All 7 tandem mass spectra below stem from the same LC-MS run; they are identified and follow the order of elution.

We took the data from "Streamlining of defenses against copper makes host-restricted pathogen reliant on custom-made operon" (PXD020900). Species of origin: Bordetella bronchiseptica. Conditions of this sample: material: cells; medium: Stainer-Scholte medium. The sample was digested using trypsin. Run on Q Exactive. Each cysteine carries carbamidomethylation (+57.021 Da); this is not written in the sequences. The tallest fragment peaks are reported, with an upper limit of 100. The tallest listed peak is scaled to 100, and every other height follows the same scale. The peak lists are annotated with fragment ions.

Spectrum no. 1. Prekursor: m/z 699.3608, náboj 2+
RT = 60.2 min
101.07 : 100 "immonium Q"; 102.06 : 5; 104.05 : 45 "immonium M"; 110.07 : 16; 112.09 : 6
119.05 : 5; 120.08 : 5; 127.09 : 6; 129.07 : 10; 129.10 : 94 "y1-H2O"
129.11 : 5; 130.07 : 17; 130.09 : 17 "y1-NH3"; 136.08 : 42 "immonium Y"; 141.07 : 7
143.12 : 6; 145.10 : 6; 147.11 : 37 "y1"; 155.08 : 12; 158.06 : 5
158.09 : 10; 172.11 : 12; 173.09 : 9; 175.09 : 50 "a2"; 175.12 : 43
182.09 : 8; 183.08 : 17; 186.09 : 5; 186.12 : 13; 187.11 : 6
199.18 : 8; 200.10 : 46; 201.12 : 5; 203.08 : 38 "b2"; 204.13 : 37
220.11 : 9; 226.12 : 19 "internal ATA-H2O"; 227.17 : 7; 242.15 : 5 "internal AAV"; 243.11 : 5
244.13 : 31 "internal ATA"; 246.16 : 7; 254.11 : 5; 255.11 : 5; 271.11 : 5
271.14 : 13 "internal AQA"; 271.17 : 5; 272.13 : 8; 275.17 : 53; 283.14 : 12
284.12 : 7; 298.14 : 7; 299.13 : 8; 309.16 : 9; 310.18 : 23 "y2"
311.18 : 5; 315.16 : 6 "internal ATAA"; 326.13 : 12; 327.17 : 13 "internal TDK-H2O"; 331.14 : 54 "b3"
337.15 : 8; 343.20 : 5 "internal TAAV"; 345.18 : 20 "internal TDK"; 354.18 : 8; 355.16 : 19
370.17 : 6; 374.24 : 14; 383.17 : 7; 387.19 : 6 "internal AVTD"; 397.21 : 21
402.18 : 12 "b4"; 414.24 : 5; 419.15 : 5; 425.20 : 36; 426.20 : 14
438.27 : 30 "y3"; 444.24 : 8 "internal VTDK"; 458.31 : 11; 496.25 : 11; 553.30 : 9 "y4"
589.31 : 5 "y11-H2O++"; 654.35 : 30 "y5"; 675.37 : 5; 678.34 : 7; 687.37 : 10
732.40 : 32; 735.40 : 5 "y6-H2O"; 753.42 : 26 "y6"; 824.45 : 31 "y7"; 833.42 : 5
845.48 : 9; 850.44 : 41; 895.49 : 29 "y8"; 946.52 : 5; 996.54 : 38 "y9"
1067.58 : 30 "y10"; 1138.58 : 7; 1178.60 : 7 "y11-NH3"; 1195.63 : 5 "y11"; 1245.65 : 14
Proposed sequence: MAQATAAVTDKYK - almost certain
Monoisotopic mass: 1396.7021 Da

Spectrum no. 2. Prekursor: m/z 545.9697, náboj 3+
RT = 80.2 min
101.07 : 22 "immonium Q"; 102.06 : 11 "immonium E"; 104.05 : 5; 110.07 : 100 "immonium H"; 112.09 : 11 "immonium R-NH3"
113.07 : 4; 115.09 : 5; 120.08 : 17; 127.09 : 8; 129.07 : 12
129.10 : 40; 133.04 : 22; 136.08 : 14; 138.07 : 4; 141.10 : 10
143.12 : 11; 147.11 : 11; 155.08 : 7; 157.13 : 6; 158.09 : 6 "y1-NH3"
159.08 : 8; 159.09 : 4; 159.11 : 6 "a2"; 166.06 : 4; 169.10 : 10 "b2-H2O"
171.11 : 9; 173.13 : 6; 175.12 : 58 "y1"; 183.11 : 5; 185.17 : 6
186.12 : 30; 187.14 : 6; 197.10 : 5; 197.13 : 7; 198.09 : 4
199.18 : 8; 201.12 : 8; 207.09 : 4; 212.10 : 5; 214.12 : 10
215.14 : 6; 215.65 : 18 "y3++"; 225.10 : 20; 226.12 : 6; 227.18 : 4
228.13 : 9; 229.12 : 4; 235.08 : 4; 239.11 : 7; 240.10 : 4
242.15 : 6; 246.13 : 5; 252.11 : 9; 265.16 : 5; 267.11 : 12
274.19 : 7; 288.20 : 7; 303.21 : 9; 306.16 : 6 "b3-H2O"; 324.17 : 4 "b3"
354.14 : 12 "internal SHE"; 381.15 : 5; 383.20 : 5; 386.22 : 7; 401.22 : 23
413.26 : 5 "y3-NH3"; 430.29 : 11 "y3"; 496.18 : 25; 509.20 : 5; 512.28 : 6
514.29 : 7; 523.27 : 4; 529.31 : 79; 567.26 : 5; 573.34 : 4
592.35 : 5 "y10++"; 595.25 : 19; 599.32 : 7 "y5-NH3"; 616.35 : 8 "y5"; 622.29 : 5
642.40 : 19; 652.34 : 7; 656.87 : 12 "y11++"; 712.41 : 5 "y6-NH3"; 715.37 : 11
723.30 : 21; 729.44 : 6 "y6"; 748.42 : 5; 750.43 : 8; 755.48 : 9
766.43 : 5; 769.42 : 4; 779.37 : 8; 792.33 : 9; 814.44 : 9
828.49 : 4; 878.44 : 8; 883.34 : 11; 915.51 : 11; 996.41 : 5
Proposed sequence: VSHEQNLVLADVRR - almost certain
Monoisotopic mass: 1634.8853 Da
Likely interfering peptide: HNEDVQCLIPERK/3 at m/z 546.61, with y1 147.11, b2 252.11, y2 303.21, b3 381.15, b4 496.18, y4 529.31, b5 595.25, y5 642.40, b6 723.30, y6 755.48, b7 883.34, y7 915.51

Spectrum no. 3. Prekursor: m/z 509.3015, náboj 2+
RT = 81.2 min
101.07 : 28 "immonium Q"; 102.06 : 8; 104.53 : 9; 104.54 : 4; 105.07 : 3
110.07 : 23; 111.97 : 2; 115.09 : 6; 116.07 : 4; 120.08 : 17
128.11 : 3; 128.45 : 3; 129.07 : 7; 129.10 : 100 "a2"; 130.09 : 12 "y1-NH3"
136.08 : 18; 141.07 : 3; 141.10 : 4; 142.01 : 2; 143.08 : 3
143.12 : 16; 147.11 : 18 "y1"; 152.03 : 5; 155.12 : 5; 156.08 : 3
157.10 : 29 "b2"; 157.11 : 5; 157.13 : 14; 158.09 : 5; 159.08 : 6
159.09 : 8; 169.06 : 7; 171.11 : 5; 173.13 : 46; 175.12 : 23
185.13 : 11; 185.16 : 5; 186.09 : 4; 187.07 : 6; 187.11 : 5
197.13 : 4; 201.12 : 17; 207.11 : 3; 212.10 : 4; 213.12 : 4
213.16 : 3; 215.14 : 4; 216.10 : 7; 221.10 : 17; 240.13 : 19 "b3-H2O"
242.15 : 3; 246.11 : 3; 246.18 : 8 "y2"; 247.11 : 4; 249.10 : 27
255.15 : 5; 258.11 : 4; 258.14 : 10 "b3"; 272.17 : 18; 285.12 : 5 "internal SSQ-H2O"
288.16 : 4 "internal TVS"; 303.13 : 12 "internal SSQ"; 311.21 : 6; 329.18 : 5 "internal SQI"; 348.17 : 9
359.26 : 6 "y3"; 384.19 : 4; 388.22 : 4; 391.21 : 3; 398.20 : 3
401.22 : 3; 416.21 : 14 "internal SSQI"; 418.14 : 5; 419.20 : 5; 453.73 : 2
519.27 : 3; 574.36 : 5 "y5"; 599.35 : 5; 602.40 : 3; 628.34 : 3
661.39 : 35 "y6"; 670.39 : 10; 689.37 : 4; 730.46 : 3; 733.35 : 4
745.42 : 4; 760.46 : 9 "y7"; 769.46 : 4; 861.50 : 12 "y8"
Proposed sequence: GVTVSSQIVK - almost certain
Monoisotopic mass: 1016.5866 Da

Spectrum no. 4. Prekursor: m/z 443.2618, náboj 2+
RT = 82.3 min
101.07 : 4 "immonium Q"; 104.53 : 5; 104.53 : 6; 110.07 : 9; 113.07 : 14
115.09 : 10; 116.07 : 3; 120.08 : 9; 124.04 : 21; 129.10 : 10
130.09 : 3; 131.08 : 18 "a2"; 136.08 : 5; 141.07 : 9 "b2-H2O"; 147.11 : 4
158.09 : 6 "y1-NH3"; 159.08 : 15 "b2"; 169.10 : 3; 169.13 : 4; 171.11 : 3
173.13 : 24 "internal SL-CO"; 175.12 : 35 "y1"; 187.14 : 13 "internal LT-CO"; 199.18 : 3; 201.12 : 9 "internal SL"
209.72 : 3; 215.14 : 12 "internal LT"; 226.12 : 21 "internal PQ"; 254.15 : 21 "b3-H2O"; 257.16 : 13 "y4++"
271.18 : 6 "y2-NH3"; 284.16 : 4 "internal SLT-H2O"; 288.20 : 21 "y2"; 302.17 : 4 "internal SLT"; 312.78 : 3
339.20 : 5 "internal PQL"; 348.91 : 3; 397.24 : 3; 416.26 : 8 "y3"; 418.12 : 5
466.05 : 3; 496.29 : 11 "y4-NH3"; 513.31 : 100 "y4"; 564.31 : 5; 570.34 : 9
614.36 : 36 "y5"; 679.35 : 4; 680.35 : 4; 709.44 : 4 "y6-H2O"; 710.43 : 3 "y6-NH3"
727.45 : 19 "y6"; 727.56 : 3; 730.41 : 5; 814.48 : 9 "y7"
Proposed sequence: ASLTPQLR - almost certain
Monoisotopic mass: 884.5080 Da

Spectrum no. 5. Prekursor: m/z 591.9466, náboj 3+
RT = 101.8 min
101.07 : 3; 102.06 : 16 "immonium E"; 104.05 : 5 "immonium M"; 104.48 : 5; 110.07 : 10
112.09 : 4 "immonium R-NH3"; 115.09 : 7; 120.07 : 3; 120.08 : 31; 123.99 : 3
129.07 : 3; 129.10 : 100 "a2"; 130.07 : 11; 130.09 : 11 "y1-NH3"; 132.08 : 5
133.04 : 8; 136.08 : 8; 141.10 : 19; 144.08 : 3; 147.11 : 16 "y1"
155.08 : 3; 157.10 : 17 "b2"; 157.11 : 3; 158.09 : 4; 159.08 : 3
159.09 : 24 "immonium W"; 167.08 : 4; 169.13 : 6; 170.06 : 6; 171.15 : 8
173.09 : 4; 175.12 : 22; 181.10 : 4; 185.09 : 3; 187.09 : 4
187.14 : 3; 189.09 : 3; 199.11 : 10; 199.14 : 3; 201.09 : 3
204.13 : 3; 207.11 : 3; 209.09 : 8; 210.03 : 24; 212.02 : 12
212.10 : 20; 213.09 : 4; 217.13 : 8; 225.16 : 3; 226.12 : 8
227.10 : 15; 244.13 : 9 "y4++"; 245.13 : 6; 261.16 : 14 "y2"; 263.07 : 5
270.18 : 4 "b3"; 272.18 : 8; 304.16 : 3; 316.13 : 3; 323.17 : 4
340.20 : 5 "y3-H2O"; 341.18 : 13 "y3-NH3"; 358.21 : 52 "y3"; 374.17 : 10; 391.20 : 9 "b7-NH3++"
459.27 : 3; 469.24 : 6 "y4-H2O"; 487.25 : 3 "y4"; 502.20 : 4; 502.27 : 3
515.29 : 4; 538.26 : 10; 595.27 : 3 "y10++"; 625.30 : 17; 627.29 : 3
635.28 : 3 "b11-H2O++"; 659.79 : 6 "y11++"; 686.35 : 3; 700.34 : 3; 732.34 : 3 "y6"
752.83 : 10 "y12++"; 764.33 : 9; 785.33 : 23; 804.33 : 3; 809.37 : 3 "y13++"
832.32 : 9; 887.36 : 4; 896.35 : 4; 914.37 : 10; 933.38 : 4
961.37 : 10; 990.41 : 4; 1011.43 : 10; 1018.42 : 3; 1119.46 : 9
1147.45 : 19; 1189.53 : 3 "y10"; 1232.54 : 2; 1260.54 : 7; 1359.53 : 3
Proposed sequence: GVIWEGRDENMEPNK - almost certain
Monoisotopic mass: 1772.8152 Da
Likely interfering peptide: M[+15.9949]DKPFEPECSFSER/3 at m/z 592.25, with y1 175.12, b2 263.07, y2 304.16, y4 538.26, y5 625.30, b6 764.33, y6 785.33, y7 914.37, y8 1011.43

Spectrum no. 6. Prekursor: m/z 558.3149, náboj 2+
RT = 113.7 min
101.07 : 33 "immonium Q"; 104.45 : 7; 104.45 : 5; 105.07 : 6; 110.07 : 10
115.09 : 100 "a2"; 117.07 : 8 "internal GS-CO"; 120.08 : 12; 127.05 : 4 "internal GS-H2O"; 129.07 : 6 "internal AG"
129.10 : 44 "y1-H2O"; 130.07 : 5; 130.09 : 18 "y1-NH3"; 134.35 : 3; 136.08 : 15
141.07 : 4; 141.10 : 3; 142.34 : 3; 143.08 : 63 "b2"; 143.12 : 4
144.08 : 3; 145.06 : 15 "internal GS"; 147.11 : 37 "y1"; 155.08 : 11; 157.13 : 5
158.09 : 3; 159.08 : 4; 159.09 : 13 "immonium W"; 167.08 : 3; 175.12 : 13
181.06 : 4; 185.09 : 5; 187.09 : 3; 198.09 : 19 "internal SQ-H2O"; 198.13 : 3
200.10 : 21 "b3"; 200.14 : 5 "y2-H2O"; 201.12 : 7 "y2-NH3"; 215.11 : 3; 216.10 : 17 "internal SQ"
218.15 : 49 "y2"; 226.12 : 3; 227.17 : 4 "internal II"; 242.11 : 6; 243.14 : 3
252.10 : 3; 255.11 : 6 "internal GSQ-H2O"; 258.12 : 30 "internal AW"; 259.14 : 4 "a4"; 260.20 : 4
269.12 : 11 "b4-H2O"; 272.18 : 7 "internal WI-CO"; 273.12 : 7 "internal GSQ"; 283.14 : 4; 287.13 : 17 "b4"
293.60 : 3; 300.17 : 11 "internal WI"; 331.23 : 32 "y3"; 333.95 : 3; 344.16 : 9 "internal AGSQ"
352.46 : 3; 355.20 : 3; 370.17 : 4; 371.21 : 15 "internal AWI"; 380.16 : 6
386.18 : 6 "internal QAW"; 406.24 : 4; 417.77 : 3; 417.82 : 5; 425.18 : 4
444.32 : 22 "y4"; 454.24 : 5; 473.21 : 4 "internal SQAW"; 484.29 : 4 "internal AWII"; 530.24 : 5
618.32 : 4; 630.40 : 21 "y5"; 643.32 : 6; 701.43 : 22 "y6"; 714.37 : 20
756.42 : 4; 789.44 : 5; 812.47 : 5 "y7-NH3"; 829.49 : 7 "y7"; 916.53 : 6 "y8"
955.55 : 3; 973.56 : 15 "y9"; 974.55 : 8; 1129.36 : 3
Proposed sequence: AAGSQAWIIAK - almost certain
Monoisotopic mass: 1114.6135 Da

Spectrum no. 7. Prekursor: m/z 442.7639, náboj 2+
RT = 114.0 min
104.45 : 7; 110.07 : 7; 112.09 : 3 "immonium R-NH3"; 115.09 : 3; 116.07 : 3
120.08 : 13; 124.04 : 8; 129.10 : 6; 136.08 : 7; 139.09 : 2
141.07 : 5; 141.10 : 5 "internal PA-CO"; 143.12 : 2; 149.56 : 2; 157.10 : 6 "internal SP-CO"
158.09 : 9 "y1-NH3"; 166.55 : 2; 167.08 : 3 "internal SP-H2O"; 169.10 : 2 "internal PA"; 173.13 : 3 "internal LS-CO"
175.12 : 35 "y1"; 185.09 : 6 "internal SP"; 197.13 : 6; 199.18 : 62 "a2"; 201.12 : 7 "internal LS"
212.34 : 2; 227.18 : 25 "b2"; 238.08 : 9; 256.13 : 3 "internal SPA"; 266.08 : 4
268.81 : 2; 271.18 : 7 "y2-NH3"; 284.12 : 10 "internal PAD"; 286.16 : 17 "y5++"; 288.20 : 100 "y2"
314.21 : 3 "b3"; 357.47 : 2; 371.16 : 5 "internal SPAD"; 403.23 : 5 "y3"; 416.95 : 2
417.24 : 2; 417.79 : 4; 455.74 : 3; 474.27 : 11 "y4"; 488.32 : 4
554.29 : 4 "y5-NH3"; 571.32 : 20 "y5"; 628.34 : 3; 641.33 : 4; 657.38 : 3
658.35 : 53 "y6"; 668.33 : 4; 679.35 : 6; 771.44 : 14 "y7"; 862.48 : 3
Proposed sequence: ILSPADLR - almost certain
Monoisotopic mass: 883.5127 Da